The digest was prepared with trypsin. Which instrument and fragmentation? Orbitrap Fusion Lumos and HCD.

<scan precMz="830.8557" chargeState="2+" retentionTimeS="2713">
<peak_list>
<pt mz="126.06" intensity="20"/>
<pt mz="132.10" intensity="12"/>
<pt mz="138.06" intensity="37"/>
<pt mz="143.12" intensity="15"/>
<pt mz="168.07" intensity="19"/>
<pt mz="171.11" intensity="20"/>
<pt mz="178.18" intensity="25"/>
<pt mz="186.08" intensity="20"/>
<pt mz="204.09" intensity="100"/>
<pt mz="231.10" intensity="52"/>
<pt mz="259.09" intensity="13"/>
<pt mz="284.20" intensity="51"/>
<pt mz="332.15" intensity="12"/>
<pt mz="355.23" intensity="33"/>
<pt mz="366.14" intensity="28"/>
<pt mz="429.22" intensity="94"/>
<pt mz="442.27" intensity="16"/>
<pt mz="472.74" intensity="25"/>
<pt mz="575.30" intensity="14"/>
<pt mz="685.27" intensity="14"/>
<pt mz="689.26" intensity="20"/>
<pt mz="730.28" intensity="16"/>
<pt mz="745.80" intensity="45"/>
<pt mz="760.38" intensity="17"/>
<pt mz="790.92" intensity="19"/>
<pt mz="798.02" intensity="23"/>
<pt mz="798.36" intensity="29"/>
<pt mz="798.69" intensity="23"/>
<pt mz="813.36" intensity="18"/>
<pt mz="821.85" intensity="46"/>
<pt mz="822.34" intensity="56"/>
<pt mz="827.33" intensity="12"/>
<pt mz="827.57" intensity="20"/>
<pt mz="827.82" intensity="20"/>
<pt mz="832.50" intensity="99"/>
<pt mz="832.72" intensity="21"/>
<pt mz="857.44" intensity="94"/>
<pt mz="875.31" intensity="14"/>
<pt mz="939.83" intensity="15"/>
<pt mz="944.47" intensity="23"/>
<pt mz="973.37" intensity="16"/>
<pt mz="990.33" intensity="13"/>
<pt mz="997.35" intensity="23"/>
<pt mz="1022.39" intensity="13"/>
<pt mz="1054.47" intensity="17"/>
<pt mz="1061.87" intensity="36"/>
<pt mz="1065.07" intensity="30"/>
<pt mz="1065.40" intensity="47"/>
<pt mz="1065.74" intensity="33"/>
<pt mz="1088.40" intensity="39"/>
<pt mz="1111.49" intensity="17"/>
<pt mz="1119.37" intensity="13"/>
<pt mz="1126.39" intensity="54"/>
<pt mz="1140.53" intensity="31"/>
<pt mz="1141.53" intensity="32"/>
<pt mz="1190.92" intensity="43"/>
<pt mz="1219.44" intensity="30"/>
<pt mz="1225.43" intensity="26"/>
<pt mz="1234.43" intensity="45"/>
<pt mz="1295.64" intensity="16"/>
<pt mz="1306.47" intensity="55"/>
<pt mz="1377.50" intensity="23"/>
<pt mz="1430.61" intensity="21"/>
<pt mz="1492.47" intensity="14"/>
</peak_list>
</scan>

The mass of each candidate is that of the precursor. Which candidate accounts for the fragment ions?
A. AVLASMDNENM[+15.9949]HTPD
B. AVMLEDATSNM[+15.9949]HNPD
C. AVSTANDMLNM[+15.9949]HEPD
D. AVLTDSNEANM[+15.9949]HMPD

AVLASMDNENM[+15.9949]HTPD, labeled A.

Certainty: 0.98
Matched peaks: {"y2": 231.10, "y3": 332.15, "y6": 730.28, "y8": 973.37, "y9": 1088.40, "y10": 1219.44, "y11": 1306.47, "y12": 1377.50, "y12++": 689.26, "y13++": 745.80, "b2": 171.11, "b3": 284.20, "b4": 355.23, "b5": 442.27, "b13": 1430.61, "a2": 143.12, "p-H2O++": 821.85, "p-NH3++": 822.34}